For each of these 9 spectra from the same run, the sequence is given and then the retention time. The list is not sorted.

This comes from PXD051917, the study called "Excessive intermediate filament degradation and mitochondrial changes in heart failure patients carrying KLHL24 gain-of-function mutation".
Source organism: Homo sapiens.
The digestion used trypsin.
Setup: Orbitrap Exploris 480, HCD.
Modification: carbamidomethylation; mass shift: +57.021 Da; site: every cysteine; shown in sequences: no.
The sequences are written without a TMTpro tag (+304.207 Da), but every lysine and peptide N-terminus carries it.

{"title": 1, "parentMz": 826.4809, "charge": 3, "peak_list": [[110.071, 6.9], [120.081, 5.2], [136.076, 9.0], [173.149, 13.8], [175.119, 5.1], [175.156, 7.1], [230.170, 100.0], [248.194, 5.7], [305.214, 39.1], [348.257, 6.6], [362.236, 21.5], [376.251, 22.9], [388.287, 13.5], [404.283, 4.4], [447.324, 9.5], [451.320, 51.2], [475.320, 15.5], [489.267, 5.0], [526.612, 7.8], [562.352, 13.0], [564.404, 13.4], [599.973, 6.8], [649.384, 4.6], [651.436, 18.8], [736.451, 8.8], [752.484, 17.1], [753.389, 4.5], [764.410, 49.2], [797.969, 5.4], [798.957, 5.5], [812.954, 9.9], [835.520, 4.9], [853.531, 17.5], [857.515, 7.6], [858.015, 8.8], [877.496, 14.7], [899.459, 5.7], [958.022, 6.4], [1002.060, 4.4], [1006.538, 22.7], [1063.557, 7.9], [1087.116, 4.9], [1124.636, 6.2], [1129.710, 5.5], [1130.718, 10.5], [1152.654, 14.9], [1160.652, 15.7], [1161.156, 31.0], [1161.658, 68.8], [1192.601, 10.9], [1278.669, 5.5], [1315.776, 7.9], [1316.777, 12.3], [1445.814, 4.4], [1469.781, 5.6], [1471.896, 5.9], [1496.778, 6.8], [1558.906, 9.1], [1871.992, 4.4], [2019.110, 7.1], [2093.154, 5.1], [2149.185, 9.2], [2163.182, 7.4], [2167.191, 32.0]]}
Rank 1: GLSSDLEGEKTTSLK (99%)
Ion assignments: tag ion (305.214), b1+ (362.236), a2+ (447.324), y1+ (451.320), b2+ (475.320), b3+ (562.352), y2+ (564.404), b4+ (649.384), y3+ (651.436), y8++ (736.451), y4+ (752.484), b5+ (764.410), b10++ (812.954), y5-H2O+ (835.520), y5+ (853.531), y10++ (857.515), y10++ M+1 (858.015), b6+ (877.496), y13++ (1002.060), b7+ (1006.538), b8+ (1063.557), b9+ (1192.601), y8+ (1471.896)
Eluted at 88.5 min

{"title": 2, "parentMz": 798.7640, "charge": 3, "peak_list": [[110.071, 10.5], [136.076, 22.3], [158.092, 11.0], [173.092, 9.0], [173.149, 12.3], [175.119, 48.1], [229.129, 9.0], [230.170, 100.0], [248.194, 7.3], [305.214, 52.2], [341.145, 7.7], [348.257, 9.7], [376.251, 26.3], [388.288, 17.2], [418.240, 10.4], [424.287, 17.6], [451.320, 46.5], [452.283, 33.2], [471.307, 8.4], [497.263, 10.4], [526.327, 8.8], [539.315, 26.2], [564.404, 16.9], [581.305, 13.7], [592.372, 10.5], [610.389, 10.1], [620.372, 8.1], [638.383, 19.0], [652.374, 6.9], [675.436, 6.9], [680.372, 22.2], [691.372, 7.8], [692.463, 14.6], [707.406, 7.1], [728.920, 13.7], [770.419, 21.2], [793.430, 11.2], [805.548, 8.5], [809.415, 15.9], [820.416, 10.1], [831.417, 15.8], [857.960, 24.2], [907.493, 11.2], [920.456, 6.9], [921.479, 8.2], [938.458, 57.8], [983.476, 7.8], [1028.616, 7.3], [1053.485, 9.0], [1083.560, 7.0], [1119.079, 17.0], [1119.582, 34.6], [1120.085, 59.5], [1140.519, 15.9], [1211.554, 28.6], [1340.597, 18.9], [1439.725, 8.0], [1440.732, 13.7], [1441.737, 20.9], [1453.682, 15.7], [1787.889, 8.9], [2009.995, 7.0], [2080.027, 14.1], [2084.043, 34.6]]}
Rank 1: FGKLEASDEEVYTAAR (99%)
Ion assignments: immonium Y (136.076), y1-NH3+ (158.092), y1+ (175.119), y2-NH3+ (229.129), tag ion (305.214), y4+ (418.240), a1+ (424.287), b1+ (452.283), b3++ (471.307), y5+ (581.305), b5++ (592.372), int. KLE (675.436), y6+ (680.372), b8++ (728.920), y7+ (809.415), b10++ (857.960), b11++ (907.493), y8-H2O+ (920.456), y8+ (938.458), y9+ (1053.485), y10+ (1140.519), y11+ (1211.554), y12+ (1340.597), y13+ (1453.682)
Eluted at 91.7 min

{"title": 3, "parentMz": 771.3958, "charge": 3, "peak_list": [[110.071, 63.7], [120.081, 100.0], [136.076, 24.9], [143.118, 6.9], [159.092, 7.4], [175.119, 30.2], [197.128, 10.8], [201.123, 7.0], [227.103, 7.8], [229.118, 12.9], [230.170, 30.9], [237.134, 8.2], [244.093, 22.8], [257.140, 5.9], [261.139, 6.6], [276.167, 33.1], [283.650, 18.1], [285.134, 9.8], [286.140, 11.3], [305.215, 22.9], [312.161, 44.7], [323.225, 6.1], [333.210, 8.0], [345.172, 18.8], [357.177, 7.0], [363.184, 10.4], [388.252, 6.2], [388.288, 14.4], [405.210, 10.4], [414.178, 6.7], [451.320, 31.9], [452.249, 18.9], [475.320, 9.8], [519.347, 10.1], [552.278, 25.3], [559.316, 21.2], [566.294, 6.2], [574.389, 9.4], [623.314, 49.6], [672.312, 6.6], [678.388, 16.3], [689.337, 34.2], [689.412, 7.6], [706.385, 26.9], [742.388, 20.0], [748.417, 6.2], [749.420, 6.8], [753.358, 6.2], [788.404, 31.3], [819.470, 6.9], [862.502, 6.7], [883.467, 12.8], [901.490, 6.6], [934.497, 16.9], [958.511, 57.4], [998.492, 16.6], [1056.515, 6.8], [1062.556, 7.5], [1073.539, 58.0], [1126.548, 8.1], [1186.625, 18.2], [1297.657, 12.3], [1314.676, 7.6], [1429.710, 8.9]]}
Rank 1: M[Oxidation]NGFIDQIDGIVHFETR (99%)
Ion assignments: immonium H (110.071), immonium F (120.081), y1+ (175.119), int. ID-CO (201.123), int. ID (229.118), int. VH (237.134), int. DQ (244.093), int. HF-CO (257.140), y2+ (276.167), int. HF (285.134), int. IDG (286.140), tag ion (305.215), y5++ (345.172), int. IDQ (357.177), y3+ (405.210), int. HFE (414.178), b1+ (452.249), y4+ (552.278), b3-CH4SO+ (559.316), b2+ (566.294), b3+ (623.314), y5-NH3+ (672.312), y5+ (689.337), b4-CH4SO+ (706.385), b4-NH3+ (753.358), y6+ (788.404), b5-CH4SO+ (819.470), b5+ (883.467), y7+ (901.490), b6-CH4SO+ (934.497), y8+ (958.511), b6+ (998.492), y9-NH3+ (1056.515), b7-CH4SO+ (1062.556), y9+ (1073.539), b7+ (1126.548), y10+ (1186.625), y11-NH3+ (1297.657), y11+ (1314.676), y12+ (1429.710)
Eluted at 119.8 min

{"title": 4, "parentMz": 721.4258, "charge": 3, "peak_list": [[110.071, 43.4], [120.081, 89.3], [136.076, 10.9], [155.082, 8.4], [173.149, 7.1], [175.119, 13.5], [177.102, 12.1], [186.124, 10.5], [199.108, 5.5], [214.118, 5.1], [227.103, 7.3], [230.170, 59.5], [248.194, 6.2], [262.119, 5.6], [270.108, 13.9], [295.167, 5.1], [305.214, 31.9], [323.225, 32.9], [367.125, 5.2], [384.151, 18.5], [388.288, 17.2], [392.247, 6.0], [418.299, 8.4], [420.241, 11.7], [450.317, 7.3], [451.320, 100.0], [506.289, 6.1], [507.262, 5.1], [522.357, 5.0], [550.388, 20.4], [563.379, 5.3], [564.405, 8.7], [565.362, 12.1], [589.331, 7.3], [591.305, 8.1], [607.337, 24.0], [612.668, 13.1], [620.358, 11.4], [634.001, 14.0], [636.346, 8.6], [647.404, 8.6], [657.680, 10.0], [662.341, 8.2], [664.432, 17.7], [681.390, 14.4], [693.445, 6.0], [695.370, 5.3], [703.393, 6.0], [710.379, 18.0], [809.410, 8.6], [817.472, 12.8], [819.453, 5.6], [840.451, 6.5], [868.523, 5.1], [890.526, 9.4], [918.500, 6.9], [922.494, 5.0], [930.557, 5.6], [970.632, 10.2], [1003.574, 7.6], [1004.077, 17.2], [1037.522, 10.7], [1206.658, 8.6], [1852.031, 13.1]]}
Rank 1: DGNAFLDKELK (99%)
Ion assignments: immonium F (120.081), tag ion (305.214), a1+ (392.247), b1+ (420.241), y1+ (451.320), y4++ (563.379), y2+ (564.405), b3+ (591.305), b4+ (662.341), y3+ (693.445), b5+ (809.410), b6+ (922.494), b7+ (1037.522)
Likely co-fragmented peptide: SNTPILVDGKDVM[Oxidation]PEVNK (4+), giving b2+ (506.289), y2+ (565.362), b3+ (607.337), y3+ (664.432), b5+ (817.472), y5+ (890.526), b6+ (930.557)
Eluted at 94.4 min

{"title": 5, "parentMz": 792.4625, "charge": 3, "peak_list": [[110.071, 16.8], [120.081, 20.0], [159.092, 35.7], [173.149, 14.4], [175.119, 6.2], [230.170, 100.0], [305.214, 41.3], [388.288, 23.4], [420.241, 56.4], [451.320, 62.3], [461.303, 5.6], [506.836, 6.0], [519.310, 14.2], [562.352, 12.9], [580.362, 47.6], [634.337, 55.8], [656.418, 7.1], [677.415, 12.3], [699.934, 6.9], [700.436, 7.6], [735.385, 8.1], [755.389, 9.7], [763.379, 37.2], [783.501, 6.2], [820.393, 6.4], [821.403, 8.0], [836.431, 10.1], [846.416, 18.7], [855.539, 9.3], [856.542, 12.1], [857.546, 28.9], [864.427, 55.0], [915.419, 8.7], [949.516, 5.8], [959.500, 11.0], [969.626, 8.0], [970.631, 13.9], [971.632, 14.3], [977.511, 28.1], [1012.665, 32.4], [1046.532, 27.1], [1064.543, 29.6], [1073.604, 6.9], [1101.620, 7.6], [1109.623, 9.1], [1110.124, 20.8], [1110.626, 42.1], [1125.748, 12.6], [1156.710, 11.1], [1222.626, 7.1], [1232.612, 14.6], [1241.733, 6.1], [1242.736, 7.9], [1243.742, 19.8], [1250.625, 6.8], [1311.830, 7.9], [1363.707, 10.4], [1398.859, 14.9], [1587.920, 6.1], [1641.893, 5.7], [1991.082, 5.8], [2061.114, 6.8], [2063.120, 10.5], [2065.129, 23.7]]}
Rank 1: DVDETISWIKEK (99%)
Ion assignments: immonium W (159.092), tag ion (305.214), b1+ (420.241), y1+ (451.320), y3++ (506.836), b2+ (519.310), y2-H2O+ (562.352), y2+ (580.362), b3+ (634.337), y5++ (656.418), y6++ (699.934), y6++ M+1 (700.436), a4+ (735.385), b4+ (763.379), a5+ (836.431), b5-H2O+ (846.416), b5+ (864.427), a6+ (949.516), b6-H2O+ (959.500), b6+ (977.511), y3+ (1012.665), b7-H2O+ (1046.532), b7+ (1064.543), y4+ (1125.748), a8+ (1222.626), b8-H2O+ (1232.612), b8+ (1250.625), y5+ (1311.830), b9+ (1363.707), y6+ (1398.859)
Eluted at 110.9 min

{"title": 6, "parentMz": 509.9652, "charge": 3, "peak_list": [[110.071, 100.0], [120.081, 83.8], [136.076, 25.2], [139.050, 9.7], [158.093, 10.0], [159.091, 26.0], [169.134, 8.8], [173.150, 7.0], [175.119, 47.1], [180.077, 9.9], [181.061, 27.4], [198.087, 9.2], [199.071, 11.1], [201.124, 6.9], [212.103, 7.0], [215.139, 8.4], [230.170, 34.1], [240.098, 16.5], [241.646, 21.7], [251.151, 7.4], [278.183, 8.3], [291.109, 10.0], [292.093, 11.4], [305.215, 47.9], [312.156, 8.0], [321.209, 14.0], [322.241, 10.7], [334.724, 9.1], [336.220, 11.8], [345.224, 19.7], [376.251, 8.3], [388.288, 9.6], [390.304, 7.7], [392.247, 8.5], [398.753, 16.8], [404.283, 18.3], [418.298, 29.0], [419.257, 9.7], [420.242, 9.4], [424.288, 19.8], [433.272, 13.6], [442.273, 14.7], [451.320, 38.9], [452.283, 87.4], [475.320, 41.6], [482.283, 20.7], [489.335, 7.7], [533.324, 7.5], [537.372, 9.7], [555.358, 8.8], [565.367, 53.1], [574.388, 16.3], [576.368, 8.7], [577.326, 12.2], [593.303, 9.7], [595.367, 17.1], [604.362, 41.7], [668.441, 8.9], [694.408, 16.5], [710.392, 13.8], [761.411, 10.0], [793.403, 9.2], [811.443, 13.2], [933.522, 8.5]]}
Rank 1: LGELTDLHGLR (99%)
Ion assignments: immonium H (110.071), y1-NH3+ (158.093), y1+ (175.119), y4++ (241.646), tag ion (305.215), y3+ (345.224), a1+ (390.304), b1+ (418.298), b2+ (475.320), y4+ (482.283), a3+ (576.368), y5+ (595.367), b3+ (604.362), y6+ (710.392), y7+ (811.443), b6+ (933.522)
Eluted at 96.4 min

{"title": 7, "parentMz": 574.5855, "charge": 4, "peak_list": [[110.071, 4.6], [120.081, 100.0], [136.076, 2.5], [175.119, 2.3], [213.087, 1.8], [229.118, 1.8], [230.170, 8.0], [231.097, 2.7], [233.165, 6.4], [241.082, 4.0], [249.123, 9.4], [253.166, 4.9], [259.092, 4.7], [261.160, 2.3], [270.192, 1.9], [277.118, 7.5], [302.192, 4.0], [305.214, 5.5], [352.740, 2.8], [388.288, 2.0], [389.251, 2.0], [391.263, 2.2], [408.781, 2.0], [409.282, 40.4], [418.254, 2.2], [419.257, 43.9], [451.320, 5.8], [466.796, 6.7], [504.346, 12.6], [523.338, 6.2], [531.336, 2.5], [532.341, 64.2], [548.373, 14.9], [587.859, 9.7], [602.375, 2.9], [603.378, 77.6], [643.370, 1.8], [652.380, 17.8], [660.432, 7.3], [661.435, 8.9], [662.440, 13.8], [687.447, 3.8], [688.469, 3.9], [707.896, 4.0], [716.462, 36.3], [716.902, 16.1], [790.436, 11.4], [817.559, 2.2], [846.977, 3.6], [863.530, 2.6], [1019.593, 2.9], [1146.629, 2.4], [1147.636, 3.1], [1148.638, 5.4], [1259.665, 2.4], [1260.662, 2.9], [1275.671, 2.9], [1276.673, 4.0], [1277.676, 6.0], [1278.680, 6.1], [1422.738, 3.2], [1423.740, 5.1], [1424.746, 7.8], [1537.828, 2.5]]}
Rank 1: NLALFEEELDIRPK (99%)
Ion assignments: immonium F (120.081), int. LD (229.118), int. EE-CO (231.097), int. LF-CO (233.165), int. EE-H2O (241.082), int. FE-CO (249.123), int. EE (259.092), int. LF (261.160), int. IR (270.192), int. FE (277.118), tag ion (305.214), y3++ (352.740), a1+ (391.263), y4++ (409.282), b1+ (419.257), y1+ (451.320), y5++ (466.796), a2+ (504.346), y6++ (523.338), b2+ (532.341), y2+ (548.373), y7++ (587.859), b3+ (603.378), y8-H2O++ (643.370), y8++ (652.380), y3-NH3+ (687.447), a4+ (688.469), y9-H2O++ (707.896), b4+ (716.462), y9++ (716.902), y10++ (790.436), y4+ (817.559), y11++ (846.977), b5+ (863.530)
Eluted at 119.4 min

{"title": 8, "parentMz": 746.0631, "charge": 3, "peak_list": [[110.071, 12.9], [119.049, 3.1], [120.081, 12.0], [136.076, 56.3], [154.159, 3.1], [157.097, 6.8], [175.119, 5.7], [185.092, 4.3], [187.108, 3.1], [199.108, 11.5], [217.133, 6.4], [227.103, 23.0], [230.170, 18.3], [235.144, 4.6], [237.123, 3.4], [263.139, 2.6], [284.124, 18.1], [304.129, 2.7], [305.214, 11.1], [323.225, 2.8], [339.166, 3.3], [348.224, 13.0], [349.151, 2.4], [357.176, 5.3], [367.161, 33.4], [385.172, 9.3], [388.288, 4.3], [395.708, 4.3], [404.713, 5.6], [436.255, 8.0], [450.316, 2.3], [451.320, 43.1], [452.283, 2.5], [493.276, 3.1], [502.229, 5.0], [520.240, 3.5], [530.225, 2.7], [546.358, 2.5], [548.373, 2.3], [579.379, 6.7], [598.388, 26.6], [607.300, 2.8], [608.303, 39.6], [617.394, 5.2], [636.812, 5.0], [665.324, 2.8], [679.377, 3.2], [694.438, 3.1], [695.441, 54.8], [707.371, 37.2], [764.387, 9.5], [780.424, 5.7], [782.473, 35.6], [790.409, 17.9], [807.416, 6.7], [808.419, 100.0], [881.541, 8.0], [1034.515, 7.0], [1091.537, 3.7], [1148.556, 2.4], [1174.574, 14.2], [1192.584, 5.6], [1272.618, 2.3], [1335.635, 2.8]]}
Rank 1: MGDVTPEGTYVSPFK (99%)
Ion assignments: immonium F (120.081), immonium Y (136.076), int. SP-CO (157.097), int. SP (185.092), int. VS (187.108), int. TP (199.108), int. PE (227.103), int. YV-CO (235.144), int. YV (263.139), int. PEG (284.124), tag ion (305.214), y3++ (348.224), int. TPEG (385.172), b1+ (436.255), y1+ (451.320), b2+ (493.276), y2+ (598.388), b3+ (608.303), a4+ (679.377), y3+ (695.441), b4+ (707.371), a5+ (780.424), y4+ (782.473), b5-H2O+ (790.409), b5+ (808.419), y5+ (881.541), b7+ (1034.515), b8+ (1091.537), b9-H2O+ (1174.574), b9+ (1192.584)
Eluted at 104.4 min

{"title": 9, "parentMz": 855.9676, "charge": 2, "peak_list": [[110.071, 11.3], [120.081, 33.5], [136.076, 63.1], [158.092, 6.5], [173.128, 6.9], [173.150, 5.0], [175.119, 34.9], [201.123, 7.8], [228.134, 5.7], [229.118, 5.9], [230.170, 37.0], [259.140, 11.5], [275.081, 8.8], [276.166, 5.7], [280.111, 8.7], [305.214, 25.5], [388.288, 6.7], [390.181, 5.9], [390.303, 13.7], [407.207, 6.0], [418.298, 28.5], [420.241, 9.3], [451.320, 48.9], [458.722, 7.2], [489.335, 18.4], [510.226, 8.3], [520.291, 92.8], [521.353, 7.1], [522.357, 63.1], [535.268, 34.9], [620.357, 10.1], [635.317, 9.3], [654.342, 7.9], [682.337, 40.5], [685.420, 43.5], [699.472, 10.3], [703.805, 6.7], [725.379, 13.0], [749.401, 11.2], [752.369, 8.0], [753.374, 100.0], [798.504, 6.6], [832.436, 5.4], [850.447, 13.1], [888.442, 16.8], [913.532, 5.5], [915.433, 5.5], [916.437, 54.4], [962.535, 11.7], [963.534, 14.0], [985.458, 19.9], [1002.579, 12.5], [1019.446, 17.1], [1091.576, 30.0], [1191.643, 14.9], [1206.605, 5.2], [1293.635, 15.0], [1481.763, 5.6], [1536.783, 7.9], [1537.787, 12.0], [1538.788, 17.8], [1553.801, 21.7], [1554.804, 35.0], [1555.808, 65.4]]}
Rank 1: LSDETLIDIMTR (99%)
Ion assignments: y1-NH3+ (158.092), y1+ (175.119), y2-NH3+ (259.140), y2+ (276.166), tag ion (305.214), y3-NH3+ (390.181), a1+ (390.303), y3+ (407.207), b1+ (418.298), y4+ (520.291), b3+ (620.357), y5+ (635.317), b4+ (749.401), b5-H2O+ (832.436), b5+ (850.447), y8+ (962.535), b6+ (963.534), y9+ (1091.576), b8+ (1191.643), y10+ (1206.605), y11+ (1293.635)
Eluted at 123.4 min